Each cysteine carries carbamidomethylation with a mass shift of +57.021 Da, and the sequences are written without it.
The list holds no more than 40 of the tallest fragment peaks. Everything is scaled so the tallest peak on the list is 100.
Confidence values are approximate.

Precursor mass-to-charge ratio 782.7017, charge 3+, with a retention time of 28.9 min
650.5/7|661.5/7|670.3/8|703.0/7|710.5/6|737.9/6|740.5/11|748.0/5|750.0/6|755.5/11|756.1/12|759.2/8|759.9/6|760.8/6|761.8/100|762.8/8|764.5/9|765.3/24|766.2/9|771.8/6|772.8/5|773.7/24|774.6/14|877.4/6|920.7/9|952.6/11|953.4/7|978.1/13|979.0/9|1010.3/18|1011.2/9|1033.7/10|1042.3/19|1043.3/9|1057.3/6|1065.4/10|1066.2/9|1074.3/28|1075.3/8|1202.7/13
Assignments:
ion	m/z
y10(2+)	650.5
y15(2+)	952.6
y16(2+)	1010.3
y17(2+)	1074.3
y18(3+)	759.2
b17(2+)	1057.3
Ranked matches: {"AKQDM(+15.99)ACLIREYQEVM(+15.99)NSK": "high, 90%"}
Molecular formula: C96H160N28O34S3
Monoisotopic mass: 2345.0814 Da
Explained intensity: 16%
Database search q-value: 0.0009
Measured neutral mass: 2345.083 Da
Order taken from the database: M5-I9, R10-N17, S18-K19

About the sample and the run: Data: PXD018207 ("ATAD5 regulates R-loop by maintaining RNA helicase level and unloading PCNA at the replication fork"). Source species: Homo sapiens. Sample details: strain: HEK293T; material: nuclear extract; extract: Strep-Tactin pull-down. Proteolysis was carried out with trypsin. Fragmentation: CID; instrument: Orbitrap Fusion Lumos. The fragment scans are low resolution (about ±0.5 m/z).